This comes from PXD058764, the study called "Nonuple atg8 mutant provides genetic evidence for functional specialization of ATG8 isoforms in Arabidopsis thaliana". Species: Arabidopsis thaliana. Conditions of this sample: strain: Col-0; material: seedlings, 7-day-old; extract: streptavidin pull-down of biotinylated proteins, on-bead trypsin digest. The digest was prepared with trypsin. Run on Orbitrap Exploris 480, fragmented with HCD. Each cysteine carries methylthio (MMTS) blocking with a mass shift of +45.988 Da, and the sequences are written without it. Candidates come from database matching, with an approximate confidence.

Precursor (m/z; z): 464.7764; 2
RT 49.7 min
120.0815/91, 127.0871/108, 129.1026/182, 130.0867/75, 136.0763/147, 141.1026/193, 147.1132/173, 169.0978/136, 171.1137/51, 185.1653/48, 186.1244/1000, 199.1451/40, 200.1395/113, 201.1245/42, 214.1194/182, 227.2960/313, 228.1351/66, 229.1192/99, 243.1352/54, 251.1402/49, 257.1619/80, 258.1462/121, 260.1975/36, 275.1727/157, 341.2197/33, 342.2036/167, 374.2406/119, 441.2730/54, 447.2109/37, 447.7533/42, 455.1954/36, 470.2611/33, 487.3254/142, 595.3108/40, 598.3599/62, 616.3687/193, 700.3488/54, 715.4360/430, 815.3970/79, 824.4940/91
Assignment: NVVELVQK (0.99)
PTMs: none
Elemental formula: C41H73N11O13
Error: -0.7 ppm
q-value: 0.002
Order not shown by the fragments: N1-V2
Interpreted peaks: y1-H2O (129.1026); y1-NH3 (130.0867); y1 (147.1132); a2 (186.1244); int(VV) (199.1451); int(VQ-CO) (200.1395); int(VE-CO) (201.1245); b2 (214.1194); int(VQ) (228.1351); int(VE) (229.1192); int(EL) (243.1352); y2-H2O (257.1619); y2-NH3 (258.1462); y2 (275.1727); int(LVQ) (341.2197); int(VEL) (342.2036); y3 (374.2406); int(VVEL) (441.2730); int(ELVQ) (470.2611); y4 (487.3254); y5-H2O (598.3599); y5 (616.3687); y6 (715.4360)